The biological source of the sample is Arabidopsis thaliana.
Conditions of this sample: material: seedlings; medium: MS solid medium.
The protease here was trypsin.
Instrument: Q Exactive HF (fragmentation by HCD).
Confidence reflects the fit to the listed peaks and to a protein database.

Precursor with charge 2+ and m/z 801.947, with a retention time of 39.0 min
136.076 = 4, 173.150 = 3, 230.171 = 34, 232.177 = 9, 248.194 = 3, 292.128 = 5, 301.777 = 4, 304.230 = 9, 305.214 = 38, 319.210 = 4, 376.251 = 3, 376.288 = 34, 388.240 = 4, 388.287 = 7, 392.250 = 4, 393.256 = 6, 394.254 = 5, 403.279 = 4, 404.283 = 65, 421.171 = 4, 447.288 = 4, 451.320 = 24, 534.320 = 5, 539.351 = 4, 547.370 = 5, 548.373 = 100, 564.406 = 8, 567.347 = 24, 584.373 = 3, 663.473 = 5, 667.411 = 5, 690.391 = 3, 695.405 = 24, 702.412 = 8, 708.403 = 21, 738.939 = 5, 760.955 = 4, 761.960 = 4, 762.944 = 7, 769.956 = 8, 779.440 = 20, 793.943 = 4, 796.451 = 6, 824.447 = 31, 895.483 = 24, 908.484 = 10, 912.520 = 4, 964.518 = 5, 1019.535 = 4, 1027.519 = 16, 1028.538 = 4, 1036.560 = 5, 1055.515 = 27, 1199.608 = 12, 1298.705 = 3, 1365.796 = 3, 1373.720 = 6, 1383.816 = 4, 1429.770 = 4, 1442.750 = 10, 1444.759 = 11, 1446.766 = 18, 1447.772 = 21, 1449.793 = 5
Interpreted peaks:
y1	451.320
y2	548.373
y3	708.403
y4	779.440
y5	908.484
y7	1199.608
b1	404.283
b2	567.347
b3	695.405
b4	824.447
b5	895.483
b6	1055.515
y3-H2O	690.391
a1	376.288
a2	539.351
a3	667.411
a4	796.451
a6	1027.519
int. YQ	292.128
int. YQE	421.171
imm. Y	136.076
cleaved tag	305.214
Best candidate: (tmtpro)-VYQEAC(cam)PK(tmtpro) (99%)
Mods: a TMTpro tag on the N-terminus, carbamidomethylation on C6 and a TMTpro tag on K8; Chemical formula: C59[13C]14H117N13[15N]4O20S; Matched intensity: 64%; Bonds covered: 7 of 7; Observed mass: 1601.879 Da; Stretches of unproven order: none